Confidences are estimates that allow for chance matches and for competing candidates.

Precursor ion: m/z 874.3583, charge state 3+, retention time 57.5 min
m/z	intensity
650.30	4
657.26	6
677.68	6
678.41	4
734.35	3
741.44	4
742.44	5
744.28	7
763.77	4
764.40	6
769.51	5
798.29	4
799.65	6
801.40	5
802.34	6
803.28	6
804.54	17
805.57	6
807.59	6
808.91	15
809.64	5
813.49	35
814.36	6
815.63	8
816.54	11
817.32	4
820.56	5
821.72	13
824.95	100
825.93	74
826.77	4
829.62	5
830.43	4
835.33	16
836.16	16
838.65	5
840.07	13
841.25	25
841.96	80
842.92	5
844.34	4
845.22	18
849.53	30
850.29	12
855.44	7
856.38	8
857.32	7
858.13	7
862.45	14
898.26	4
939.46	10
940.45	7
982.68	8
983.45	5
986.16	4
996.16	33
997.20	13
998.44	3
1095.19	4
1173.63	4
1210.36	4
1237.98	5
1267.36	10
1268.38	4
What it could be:
* KEEQAASPVAEDVGDVGVS[Phospho]S[Phospho]DDEK [99%]
PTMs: phosphorylation on S19 and phosphorylation on S20; Calculated monoisotopic mass: 2620.0466 Da; Precursor mass error: +2.4 ppm; Explained intensity: 20%; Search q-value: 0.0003; Order taken from the database: K1-A6, P8-V13, G17-V18, S19-K24
Fragment annotation: 657.26 -> b6, 744.28 -> b7, 804.54 -> b16-H2O++, 813.49 -> b16++, 840.07 -> y6, 898.26 -> y8-H3PO4, 939.46 -> y17++, 996.16 -> y8, 997.20 -> y8 iso1, 1095.19 -> y9, 1210.36 -> y10, 1267.36 -> y11

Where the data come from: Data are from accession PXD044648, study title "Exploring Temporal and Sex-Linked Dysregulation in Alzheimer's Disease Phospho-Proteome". Sampled organism(s): Mus musculus. Global hippocampal phosphoproteome profiling of the 5XFAD familial Alzheimer's disease mouse model versus wild-type mice across three ages (three, six and nine months) with equal numbers of males and females. These runs belong to the nine-month time point. Conditions of this sample: material: hippocampus; time: 9 months of age; extract: TiO2-enriched phosphopeptides. Proteolytic enzyme: trypsin. Peptides were fragmented with CID and the spectra were recorded on LTQ Orbitrap Elite. Expect fragment mass errors of up to 0.5 m/z.